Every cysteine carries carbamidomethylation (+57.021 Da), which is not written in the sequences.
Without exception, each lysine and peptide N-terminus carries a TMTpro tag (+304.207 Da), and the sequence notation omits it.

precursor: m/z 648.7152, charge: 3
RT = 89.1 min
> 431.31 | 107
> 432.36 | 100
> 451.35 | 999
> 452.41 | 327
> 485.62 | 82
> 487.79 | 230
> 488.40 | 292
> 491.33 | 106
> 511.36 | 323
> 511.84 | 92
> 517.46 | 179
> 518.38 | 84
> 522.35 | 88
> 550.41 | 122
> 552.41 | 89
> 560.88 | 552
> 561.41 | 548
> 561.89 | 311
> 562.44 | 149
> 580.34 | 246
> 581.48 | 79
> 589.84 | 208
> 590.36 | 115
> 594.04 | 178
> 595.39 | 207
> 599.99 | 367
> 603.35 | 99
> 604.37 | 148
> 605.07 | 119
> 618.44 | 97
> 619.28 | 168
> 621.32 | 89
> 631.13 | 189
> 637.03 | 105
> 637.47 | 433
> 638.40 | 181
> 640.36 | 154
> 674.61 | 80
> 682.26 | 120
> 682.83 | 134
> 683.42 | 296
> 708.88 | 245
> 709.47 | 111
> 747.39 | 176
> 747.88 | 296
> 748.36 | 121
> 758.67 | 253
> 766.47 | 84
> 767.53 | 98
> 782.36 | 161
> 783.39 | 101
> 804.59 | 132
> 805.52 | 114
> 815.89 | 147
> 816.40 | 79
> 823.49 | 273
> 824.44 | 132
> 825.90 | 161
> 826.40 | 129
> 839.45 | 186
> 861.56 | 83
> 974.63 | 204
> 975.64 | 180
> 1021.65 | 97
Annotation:
ion	m/z
y1+	451.35
b8++	561.41
y3+	637.47
y1+ 13C	452.41
y5+	823.49
y2+	580.34
b9++	589.84
b7+	974.63
y3+ 13C	638.40
b2+	517.46
b12++	747.39
b5+	804.59
y5+ 13C	824.44
b6++	431.31
b3+	618.44
b2+ 13C	518.38
y4+	766.47
b6+	861.56
y2+ 13C	581.48
Proposed sequence: LVTSVGLFGEGEK (near certain, 99%)
Chemical formula: C76[13C]14H148N16[15N]4O26
Theoretical neutral mass: 1943.1225 Da
Intensity explained: 38%
Bonds covered: 10 of 12
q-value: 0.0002
Observed mass: 1943.124 Da

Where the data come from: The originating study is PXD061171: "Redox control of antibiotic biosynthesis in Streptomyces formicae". In terms of species, the sample is from Streptomyces formicae. Conditions of this sample: material: whole-cell biomass; medium: SFM agar; time: 5 days growth. The peptides result from digestion with trypsin. Instrument used: Orbitrap Eclipse. Fragmentation used: CID. The fragment scans are low resolution (about ±0.5 m/z).